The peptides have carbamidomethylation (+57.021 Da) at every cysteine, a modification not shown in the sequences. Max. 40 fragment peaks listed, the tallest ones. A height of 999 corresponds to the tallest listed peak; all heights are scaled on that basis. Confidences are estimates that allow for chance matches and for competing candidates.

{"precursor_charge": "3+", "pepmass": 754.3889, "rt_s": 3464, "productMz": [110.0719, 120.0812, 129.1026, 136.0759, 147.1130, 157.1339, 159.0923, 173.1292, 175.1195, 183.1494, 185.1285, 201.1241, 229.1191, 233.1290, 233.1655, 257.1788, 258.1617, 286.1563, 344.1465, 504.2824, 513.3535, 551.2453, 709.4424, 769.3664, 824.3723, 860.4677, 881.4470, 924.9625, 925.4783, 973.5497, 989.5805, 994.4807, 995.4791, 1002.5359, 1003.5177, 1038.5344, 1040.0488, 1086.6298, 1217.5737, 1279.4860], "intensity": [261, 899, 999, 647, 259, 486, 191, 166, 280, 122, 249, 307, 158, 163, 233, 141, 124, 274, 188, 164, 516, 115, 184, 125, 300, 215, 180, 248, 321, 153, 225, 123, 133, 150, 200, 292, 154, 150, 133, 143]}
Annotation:
y1	147.1130
y7	860.4677
y8	973.5497
y9	1086.6298
y16²⁺	925.4783
y18²⁺	1003.5177
b2	185.1285
y1-H2O	129.1026
y2-NH3	201.1241
y18-H2O²⁺	994.4807
a2	157.1339
int. N[Deamidated]VE	344.1465
immonium H	110.0719
immonium F	120.0812
immonium Y	136.0759
immonium W	159.0923
Call: AIAGVSGFGYDHLILN[Deamidated]VEWAK
Reliability: probable
Calculated mass: 2260.1528 Da
Precursor error: -3.5 ppm
Intensity explained: 54%
Backbone bonds with an ion: 7 of 20
From protein: Eukaryotic translation initiation factor 3 subunit G (EIF3G, O75821)
Residues: 296-316
Organism: Homo sapiens
Neutral mass: 2260.145 Da

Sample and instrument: Species of origin: Homo sapiens. Cleavage enzyme: trypsin. Tandem mass spectra were obtained by HCD.